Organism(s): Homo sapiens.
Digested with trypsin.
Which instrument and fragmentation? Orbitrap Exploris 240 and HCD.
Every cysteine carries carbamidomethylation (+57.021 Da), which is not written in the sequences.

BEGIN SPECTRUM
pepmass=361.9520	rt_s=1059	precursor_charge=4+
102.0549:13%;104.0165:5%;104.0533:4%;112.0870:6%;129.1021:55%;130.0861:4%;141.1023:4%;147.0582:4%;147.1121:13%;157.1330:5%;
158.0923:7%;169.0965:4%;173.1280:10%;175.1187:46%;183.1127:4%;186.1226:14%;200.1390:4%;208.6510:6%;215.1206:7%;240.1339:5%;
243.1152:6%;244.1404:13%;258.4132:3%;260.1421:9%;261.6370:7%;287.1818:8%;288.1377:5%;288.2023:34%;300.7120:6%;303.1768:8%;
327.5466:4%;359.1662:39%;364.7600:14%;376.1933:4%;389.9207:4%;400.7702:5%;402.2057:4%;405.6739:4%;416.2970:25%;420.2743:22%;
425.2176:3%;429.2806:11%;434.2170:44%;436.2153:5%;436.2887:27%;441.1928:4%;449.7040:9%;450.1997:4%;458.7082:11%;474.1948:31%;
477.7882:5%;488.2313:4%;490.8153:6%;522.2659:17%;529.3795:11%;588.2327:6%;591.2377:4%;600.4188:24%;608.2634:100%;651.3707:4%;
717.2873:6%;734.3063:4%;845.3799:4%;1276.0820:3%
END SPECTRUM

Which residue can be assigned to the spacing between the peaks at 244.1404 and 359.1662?
The distance between the peaks is 115.0258, which fits the residue mass of aspartate (D), 115.0269.

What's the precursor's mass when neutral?
1443.779 Da. Working: subtract the proton mass 1.00728 from the m/z, then multiply by 4.

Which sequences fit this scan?
RSDDNEKALKIR, 99%

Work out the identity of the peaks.
175.1187 -> y1, 288.2023 -> y2, 416.2970 -> y3, 208.6510 -> y3^2, 529.3795 -> y4, 600.4188 -> y5, 300.7120 -> y5^2, 364.7600 -> y6^2, 429.2806 -> y7^2, 244.1404 -> b2, 359.1662 -> b3, 474.1948 -> b4, 588.2327 -> b5, 845.3799 -> b7, 458.7082 -> b8^2, 158.0923 -> y1-17, 200.1390 -> y3-17^2, 420.2743 -> y7-18^2, 477.7882 -> y8-17^2, 449.7040 -> b8-18^2, 450.1997 -> b8-17^2, 102.0549 -> imm E, 112.0870 -> imm R-17

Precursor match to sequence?
Calculated m/z: 361.9521; error: -0.3 ppm.

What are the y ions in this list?
y1, y2, y3, y4, y5, y6 and y7.

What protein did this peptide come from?
Adenylate kinase 2, mitochondrial (AK2, P54819), residues 175 to 186.

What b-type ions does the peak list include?
b2, b3, b4, b5, b7 and b8.